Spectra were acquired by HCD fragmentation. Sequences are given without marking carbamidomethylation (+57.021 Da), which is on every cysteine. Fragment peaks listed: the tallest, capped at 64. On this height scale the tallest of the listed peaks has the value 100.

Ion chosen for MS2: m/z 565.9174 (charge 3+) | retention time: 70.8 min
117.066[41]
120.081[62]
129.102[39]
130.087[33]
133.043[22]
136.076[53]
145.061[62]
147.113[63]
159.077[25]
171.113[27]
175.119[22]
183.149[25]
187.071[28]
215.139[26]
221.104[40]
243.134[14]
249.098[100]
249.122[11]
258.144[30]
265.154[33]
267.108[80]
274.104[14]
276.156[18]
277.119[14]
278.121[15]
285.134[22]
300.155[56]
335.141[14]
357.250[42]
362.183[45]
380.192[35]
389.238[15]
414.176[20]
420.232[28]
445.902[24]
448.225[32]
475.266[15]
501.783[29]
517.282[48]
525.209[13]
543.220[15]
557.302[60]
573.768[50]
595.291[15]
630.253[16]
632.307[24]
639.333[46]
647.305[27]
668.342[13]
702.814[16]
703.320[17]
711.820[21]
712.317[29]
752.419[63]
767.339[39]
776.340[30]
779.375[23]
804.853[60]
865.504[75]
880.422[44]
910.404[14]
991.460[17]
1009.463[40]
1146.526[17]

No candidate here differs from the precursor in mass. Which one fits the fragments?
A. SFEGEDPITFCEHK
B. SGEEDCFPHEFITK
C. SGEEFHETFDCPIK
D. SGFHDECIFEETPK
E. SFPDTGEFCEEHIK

C
Count the b and y ions that match: 4 for A, 7 for B, 15 for C, 5 for D and 2 for E.

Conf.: 0.99
Peak annotations: 117.066 = a2 | 120.081 = Imm-F | 129.102 = y1-H2O | 130.087 = y1-NH3 | 133.043 = Imm-C(cam) | 145.061 = b2 | 147.113 = y1 | 274.104 = b3 | 357.250 = y3 | 414.176 = int EFH | 517.282 = y4 | 543.220 = int EEFH | 573.768 = y9++ | 632.307 = y5 | 647.305 = y10++ | 702.814 = y11-H2O++ | 703.320 = y11-H2O++ iso1 | 711.820 = y11++ | 712.317 = y11++ iso1 | 767.339 = y12-H2O++ | 776.340 = y12++ | 779.375 = y6 | 804.853 = y13++ | 880.422 = y7 | 991.460 = y8-H2O | 1009.463 = y8 | 1146.526 = y9